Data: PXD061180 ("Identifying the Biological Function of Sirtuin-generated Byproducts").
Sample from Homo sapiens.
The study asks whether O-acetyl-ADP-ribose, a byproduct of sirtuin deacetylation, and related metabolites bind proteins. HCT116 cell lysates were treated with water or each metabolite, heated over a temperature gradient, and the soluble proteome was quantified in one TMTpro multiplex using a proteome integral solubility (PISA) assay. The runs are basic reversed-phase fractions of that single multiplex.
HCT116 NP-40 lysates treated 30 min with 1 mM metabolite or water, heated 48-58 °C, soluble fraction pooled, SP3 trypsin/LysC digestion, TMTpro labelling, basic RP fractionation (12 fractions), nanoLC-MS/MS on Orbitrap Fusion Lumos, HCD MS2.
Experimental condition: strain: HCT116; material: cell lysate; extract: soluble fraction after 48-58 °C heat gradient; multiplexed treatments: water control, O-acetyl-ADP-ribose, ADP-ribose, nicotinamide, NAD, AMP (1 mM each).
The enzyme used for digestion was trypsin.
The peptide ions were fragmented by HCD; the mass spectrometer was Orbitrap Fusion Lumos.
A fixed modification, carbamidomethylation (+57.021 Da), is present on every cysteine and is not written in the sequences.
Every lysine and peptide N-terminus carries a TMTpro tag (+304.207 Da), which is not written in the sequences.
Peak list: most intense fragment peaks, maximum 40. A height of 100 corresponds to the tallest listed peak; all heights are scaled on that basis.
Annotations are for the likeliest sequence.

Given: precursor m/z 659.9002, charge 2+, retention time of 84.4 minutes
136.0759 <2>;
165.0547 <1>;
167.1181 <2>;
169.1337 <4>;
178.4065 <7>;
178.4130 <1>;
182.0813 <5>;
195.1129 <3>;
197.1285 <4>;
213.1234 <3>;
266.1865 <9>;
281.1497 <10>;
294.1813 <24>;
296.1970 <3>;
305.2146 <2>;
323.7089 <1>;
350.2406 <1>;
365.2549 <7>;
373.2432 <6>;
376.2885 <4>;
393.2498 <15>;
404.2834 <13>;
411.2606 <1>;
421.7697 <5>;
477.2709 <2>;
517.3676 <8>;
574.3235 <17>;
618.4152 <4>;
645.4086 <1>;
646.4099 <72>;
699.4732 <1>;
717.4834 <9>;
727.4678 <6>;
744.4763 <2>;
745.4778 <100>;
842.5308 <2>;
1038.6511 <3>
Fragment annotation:
y1 +Y: 182.0813
y2 +V: 281.1497
y4 +PV: 477.2709
y5 +P: 574.3235
b1 +V: 404.2834
b2 +L: 517.3676
b3 +E: 646.4099
b4 +V: 745.4778
b5 +P: 842.5308
b7 +PV: 1038.6511
b4-H2O: 727.4678
a1: 376.2885
a3: 618.4152
a4: 717.4834
internal-PP-CO: 167.1181
internal-VP-CO: 169.1337
internal-PP: 195.1129
internal-VP: 197.1285
internal-VPP: 294.1813
internal-PVV: 296.1970
internal-VPPV: 393.2498
Imm-Y: 136.0759
tag ion: 305.2146
Possible sequences: {"VLEVPPVVY": "99%"}
PTMs: only the fixed ones | Molecular formula: C58[13C]7H104N10[15N]2O16 | Explained intensity: 87% | Cleavages seen: 7 of 8 | Protein match: Cytosolic acyl coenzyme A thioester hydrolase (ACOT7, O00154) | Position in protein: 173-181 | Organism: Homo sapiens | Observed mass: 1317.786 Da | Peptide ends: one end was not made by the enzyme